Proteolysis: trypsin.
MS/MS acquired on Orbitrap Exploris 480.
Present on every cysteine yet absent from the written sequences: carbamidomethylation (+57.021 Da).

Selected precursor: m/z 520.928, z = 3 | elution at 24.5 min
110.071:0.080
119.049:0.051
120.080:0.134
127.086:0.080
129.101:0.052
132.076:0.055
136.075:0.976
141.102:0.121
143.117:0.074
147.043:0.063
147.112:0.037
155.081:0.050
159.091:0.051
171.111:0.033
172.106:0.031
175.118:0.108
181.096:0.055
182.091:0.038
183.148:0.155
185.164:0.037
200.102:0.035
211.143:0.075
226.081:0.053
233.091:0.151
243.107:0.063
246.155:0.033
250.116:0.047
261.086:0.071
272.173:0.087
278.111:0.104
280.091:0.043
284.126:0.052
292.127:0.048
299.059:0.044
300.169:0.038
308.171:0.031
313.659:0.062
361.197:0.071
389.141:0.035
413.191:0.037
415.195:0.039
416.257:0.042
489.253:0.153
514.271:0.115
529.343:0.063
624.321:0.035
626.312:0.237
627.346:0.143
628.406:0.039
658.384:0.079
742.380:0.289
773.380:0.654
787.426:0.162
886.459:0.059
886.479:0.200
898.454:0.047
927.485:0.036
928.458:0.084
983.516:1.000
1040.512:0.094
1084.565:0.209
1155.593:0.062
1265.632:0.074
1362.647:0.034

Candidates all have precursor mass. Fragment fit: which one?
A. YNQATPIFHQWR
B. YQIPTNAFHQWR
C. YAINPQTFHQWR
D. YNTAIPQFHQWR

A fits best.

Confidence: 99%
Annotated peaks:
  110.071 H immonium
  120.080 F immonium
  136.075 Y immonium
  159.091 W immonium
  172.106 internal-QA-CO
  175.118 y1
  183.148 internal-PI-CO
  200.102 internal-QA
  211.143 internal-PI
  243.107 internal-NQ
  250.116 a2
  261.086 b2-NH3
  278.111 b2
  313.659 y4²⁺
  361.197 y2
  389.141 b3-NH3
  413.191 internal-FHQ
  489.253 y3
  626.312 y4
  773.380 y5
  886.459 y6
  983.516 y7
  1084.565 y8
  1155.593 y9
  1265.632 y10-H2O
Looks chimeric with: LWDIGGQPR, charge 2, m/z 521.28; its peaks: b2 300.169, b3 415.195, y5 514.271, y7 742.380, y8 928.458